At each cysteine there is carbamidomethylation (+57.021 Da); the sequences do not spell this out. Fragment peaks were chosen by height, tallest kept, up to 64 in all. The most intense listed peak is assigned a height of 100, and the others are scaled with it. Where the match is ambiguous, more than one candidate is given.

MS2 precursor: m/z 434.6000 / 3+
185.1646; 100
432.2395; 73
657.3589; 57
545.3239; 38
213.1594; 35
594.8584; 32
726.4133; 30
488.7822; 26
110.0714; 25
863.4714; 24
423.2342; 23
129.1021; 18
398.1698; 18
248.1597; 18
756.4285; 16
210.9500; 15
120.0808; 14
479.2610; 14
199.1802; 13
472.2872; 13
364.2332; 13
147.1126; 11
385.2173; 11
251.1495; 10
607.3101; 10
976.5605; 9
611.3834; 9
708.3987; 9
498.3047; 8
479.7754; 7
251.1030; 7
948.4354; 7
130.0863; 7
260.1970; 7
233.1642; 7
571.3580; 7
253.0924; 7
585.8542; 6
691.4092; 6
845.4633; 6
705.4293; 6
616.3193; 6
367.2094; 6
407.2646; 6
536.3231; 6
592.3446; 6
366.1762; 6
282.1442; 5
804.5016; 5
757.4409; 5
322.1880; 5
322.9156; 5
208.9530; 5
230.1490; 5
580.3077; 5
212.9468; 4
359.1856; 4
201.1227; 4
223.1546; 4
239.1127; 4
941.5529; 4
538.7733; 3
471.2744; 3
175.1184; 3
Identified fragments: a2 at 185.1646; y7^2 at 432.2395; y9^2 at 545.3239; b2 at 213.1594; y10^2 at 594.8584; y6 at 726.4133; y8^2 at 488.7822; H immonium at 110.0714; y7 at 863.4714; y7-H2O^2 at 423.2342; y1-H2O at 129.1021; y2 at 248.1597; int(LLHD) at 479.2610; int(LLH) at 364.2332; y1 at 147.1126; y3 at 385.2173; int(LH) at 251.1495; y8 at 976.5605; y5 at 611.3834; y6-H2O at 708.3987; y4 at 498.3047; y8-H2O^2 at 479.7754; y1-NH3 at 130.0863; int(HD) at 253.0924; y10-H2O^2 at 585.8542; b6 at 691.4092; y7-H2O at 845.4633; y3-H2O at 367.2094; y9-H2O^2 at 536.3231; int(LHD) at 366.1762; b7 at 804.5016; y2-H2O at 230.1490; int(LH-CO) at 223.1546; int(HT) at 239.1127
Likeliest peptide: IVLLHDIIHTK (prob. 0.90)
Mods: none; Chemical formula: C61H104N16O15; Observed mass: 1300.778 Da; Residues whose order the peaks leave open: none

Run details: organism=Homo sapiens. The peptide ions were fragmented by HCD.